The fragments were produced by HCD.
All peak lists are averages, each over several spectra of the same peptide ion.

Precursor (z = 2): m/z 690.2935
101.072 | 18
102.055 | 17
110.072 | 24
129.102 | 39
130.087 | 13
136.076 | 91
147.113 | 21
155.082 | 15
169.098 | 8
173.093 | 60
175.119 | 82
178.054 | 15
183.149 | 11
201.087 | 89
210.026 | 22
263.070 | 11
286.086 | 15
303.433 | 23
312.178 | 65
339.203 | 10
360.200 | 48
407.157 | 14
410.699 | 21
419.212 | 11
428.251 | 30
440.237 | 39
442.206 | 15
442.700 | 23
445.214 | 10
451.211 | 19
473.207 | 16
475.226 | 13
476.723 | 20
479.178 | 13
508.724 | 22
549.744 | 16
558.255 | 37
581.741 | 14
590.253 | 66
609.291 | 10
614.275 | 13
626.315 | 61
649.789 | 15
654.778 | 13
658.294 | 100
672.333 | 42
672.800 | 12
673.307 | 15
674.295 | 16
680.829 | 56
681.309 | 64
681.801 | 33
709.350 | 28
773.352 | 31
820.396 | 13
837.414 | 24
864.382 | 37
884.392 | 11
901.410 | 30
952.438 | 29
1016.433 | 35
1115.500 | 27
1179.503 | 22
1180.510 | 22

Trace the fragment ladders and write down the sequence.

The precursor m/z of 690.2935 at charge 2+ translates to a neutral mass of 1378.572 Da.

y series, read from the C-terminus, starting from water plus a proton (19.018):
y1 175.119: +156.101 = R
y2 312.178: +137.059 = H
y3 440.237: +128.059 = Q
y4 626.315: +186.078 = W
y5 773.352: +147.037 = M(+15.99)
y6 901.410: +128.058 = Q
y7 1016.433: +115.023 = D
y8 1179.503: +163.070 = Y
From the last y ion up to MH+: 200.08 = tentatively A + E, or C + P, order unknown

With a proton (1.007) as the starting point, the b ladder from the N-terminus reads:
b2 201.087: +200.080 = tentatively A + E, or C + P, order unknown
b4 479.178: +278.091 = tentatively D + Y, or F + M, or M + M(+15.99), order unknown

These steps get as far as [200.080]YDQM[Oxidation]WQHR, leaving the gaps open.

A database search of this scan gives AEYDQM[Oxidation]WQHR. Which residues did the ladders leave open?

The gap of 200.080 is AE, calculated 200.080.
The whole peptide comes to 1378.572 Da, against 1378.572 measured.

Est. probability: 0.99
Matched peaks:
imm. Q: 101.072
imm. E: 102.055
imm. H: 110.072
imm. Y: 136.076
a2+: 173.093
y1+: 175.119
b2+: 201.087
y2+: 312.178
internal YDQ: 407.157
y6-CH4SO++: 419.212
y3+: 440.237
y6-NH3++: 442.700
y6++: 451.211
y7-CH4SO++: 476.723
b4+: 479.178
y7++: 508.724
y8-CH4SO++: 558.255
y8-NH3++: 581.741
y8++: 590.253
y4-NH3+: 609.291
y4+: 626.315
y9++: 654.778
precursor-CH4SO++: 658.294
y5-CH4SO+: 709.350
y5+: 773.352
y6-CH4SO+: 837.414
y6-NH3+: 884.392
y6+: 901.410
y7-CH4SO+: 952.438
y7+: 1016.433
y8-CH4SO+: 1115.500
y8+: 1179.503
y8+ 13C: 1180.510